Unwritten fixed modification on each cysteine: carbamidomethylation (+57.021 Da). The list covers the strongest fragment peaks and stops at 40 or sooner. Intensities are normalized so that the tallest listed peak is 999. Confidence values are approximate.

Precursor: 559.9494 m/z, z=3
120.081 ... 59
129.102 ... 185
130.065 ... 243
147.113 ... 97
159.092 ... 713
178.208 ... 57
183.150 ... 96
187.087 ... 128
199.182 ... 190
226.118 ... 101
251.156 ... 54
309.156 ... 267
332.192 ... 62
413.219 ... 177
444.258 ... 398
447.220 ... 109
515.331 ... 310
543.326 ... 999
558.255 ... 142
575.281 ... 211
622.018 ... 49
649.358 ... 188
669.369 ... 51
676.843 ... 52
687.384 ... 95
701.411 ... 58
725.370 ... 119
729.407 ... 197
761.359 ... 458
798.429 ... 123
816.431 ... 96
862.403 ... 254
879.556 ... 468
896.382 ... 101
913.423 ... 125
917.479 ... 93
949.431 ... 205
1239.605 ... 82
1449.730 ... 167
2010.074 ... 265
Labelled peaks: y1+ +K at 147.113, y3+ +NA at 332.192, y4+ +D at 447.220, y5+ +Q at 575.281, y6+ +W at 761.359, y7+ +T at 862.403, y8+ +S at 949.431, b4+ at 444.258, b5+ +V at 543.326, b6+ +W at 729.407, b7+ +S at 816.431, b8+ +T at 917.479, y1-H2O+ at 129.102, y5-NH3+ at 558.255, b7-H2O+ at 798.429, a5+ at 515.331, a6+ at 701.411, immonium W at 159.092
Possible identities:
1. RSSLVWSTWQDNAK	high, 99%
Modifications: none
Calculated monoisotopic mass: 1676.8271 Da
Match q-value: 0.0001
Protein match: Ubiquinone biosynthesis monooxygenase COQ6, mitochondrial (LOC113499099, A0A7E5W401)
Position in protein: 274-287
Neutral mass: 1676.826 Da

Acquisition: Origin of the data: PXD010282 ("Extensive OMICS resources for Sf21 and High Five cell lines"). Species listed for the study: Spodoptera frugiperda and Trichoplusia ni. The sample: strain: High Five; material: cells; extract: tryptic peptides, high pH reversed-phase prefractionated; method: MaxQuant Andromeda peak list, HCD FTMS. Enzymatic digestion was performed using trypsin. The software merged each recognised isotope cluster into one peak at charge 1.